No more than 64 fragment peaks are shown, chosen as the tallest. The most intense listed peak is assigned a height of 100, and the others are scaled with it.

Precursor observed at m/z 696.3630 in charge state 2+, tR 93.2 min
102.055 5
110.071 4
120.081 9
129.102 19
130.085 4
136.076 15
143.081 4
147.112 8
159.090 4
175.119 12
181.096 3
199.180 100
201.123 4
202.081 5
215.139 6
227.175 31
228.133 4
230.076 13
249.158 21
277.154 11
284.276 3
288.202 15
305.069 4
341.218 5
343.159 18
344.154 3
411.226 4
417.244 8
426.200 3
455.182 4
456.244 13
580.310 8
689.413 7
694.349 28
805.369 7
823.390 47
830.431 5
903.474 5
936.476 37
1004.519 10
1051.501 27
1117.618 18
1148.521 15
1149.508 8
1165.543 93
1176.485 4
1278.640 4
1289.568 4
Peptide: LINDLENYELR
Match probability: 99%
Error: +1.6 ppm
Cleavages seen: 9 of 10
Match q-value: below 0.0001
Order not shown by the fragments: none
Peak identities:
102.055 5 immonium E
110.071 4 ?
120.081 9 ?
129.102 19 ?
130.085 4 ?
136.076 15 immonium Y
143.081 4 ?
147.112 8 ?
159.090 4 ?
175.119 12 y1
181.096 3 ?
199.180 100 a2
201.123 4 ?
202.081 5 int. ND-CO
215.139 6 ?
227.175 31 b2
228.133 4 int. IN
230.076 13 int. ND
249.158 21 ?
277.154 11 ?
284.276 3 ?
288.202 15 y2
305.069 4 ?
341.218 5 b3
343.159 18 int. IND
344.154 3 ?
411.226 4 ?
417.244 8 y3
426.200 3 ?
455.182 4 ?
456.244 13 b4
580.310 8 y4
689.413 7 ?
694.349 28 y5
805.369 7 ?
823.390 47 y6
830.431 5 ?
903.474 5 ?
936.476 37 y7
1004.519 10 ?
1051.501 27 y8
1117.618 18 ?
1148.521 15 y9-NH3
1149.508 8 ?
1165.543 93 y9
1176.485 4 ?
1278.640 4 ?
1289.568 4 ?

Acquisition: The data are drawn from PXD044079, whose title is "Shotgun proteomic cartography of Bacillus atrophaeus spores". The sample under study is from Bacillus atrophaeus ATCC 9372. Sample conditions: strain: ATCC 9372; material: spores; extract: SDS-PAGE single band, trypsin digest. Digestion enzyme: trypsin. The measurements were made on Q Exactive HF.